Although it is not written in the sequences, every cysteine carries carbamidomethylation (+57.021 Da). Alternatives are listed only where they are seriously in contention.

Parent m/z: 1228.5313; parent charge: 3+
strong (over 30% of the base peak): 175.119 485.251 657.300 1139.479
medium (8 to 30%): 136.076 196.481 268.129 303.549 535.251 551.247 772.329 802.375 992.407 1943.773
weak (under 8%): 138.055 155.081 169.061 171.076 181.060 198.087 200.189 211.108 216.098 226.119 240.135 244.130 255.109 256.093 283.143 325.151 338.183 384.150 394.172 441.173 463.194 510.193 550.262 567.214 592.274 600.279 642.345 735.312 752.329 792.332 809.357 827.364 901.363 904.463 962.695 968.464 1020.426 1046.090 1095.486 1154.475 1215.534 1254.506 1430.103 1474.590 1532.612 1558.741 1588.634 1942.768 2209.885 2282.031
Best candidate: GSQGSQGPAGP[+15.9949]P[+15.9949]GPP[+15.9949]GPP[+15.9949]GPP[+15.9949]GPSGGGYDFGYDGDFYR
ID confidence: unlikely
Competing matches: GSQGSQGPAGPP[+15.9949]GP[+15.9949]P[+15.9949]GPP[+15.9949]GPP[+15.9949]GPSGGGYDFGYDGDFYR (unlikely)
Fragment assignments for the first candidate: immonium Y = 136.08; internal-GP = 155.08; internal-GP[+15.9949] = 171.08; y1 = 175.12; internal-SQ-H2O = 198.09; internal-PP[+15.9949] = 211.11; internal-SQ = 216.10; internal-GPA = 226.12; b3-H2O = 255.11; b3-NH3 = 256.09; internal-P[+15.9949]GP = 268.13; internal-GPP[+15.9949]G = 325.15; y2 = 338.18; y3 = 485.25; internal-P[+15.9949]GPP[+15.9949]GP = 535.25; internal-P[+15.9949]P[+15.9949]GPP[+15.9949]G = 551.25; y4 = 600.28; y5 = 657.30; b9-H2O = 752.33; y6 = 772.33; b10-H2O = 809.36; b10 = 827.36; y8 = 992.41; y19++ = 1020.43; y9 = 1139.48; y10 = 1254.51; y12 = 1474.59; y14 = 1588.63

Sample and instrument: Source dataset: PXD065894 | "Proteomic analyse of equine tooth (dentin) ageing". Taxonomy: Equus caballus. The sample: material: dentin. Enzymatic digestion was performed using trypsin. Instrument | Q Exactive HF.